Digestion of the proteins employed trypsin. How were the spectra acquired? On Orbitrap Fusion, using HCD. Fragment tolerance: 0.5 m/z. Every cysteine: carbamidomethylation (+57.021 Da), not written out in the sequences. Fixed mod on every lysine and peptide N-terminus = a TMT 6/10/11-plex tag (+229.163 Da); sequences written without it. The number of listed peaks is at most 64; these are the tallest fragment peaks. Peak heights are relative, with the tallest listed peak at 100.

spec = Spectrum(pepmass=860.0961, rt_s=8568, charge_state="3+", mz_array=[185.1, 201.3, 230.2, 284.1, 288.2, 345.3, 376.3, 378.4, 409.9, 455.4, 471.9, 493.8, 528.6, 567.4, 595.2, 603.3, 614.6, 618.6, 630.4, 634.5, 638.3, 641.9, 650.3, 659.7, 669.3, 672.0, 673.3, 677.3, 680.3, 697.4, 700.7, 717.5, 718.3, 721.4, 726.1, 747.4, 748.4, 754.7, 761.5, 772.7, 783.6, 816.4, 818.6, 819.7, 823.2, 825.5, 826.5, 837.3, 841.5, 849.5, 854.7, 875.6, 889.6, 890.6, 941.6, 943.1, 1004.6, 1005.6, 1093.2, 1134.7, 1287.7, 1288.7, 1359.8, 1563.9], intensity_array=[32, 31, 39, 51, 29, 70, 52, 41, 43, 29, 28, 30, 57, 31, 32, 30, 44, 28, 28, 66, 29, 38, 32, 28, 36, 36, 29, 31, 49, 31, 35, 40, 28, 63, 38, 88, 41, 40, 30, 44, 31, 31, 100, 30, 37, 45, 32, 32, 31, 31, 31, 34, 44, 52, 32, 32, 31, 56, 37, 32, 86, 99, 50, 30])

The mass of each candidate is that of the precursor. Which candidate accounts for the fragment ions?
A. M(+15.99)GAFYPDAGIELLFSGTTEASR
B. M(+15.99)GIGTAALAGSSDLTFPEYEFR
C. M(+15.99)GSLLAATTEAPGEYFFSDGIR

Best fit: C
b and y ions that find a matching peak: 1 for A, 2 for B and 12 for C.

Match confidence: confident, 99%
Ions assigned: 288.2 [y2] | 345.3 [y3] | 841.5 [y7] | 1004.6 [y8] | 1287.7 [y11] | 680.3 [y12^2] | 634.5 [b4] | 747.4 [b5] | 818.6 [b6] | 889.6 [b7] | 943.1 [b16^2] | 748.4 [b5+i] | 819.7 [b6+i]